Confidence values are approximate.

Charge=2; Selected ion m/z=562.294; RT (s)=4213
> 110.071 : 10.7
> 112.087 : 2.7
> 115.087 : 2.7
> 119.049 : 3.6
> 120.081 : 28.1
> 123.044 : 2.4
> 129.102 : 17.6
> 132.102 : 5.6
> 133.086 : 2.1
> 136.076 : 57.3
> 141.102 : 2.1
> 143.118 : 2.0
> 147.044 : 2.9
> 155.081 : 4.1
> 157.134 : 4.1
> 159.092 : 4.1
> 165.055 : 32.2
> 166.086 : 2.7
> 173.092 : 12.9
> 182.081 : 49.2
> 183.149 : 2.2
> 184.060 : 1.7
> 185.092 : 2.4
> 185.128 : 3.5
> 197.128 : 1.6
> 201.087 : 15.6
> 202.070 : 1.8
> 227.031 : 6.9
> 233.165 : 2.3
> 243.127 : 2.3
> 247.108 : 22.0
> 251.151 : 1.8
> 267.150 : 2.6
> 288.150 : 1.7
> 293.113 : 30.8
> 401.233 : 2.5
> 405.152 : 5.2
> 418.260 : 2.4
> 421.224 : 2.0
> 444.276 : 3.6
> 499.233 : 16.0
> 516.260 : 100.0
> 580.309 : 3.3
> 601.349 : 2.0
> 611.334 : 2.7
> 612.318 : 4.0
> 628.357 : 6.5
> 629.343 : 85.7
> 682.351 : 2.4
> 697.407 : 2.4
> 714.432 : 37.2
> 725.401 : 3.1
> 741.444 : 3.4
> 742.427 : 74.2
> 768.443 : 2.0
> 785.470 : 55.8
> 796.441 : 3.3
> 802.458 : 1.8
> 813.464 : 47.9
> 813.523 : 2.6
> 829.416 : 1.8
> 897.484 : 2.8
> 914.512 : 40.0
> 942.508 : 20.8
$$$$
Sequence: RMLDILAEY
P(correct): 0.99
Other candidates: -
Modifications: none | Calculated monoisotopic mass: 1122.5743 Da | Neutral mass: 1122.573 Da
Marked peaks:
516.26,b4
629.34,b5
742.43,b6
136.08,Y immonium
785.47,a7
182.08,y1
813.46,b7
914.51,a8
714.43,a6
293.11,y2-H2O
942.51,b8
499.23,b4-NH3
201.09,int. AE
173.09,int. AE-CO
157.13,int. LA-CO
612.32,b5-NH3
185.13,int. LA
796.44,b7-NH3
725.40,b6-NH3
611.33,b5-H2O
112.09,R-NH3 immonium
401.23,b3
601.35,a5
288.15,b2

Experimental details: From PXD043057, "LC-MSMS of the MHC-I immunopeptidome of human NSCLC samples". Species: Homo sapiens. The sample: material: lung tumor tissue; clinical group: non-small cell lung carcinoma; extract: MHC class I immunoprecipitation (W6/32), eluted peptides. Was there a digestion step? No, the peptides were measured without protease treatment. Instrument used: orbitrap.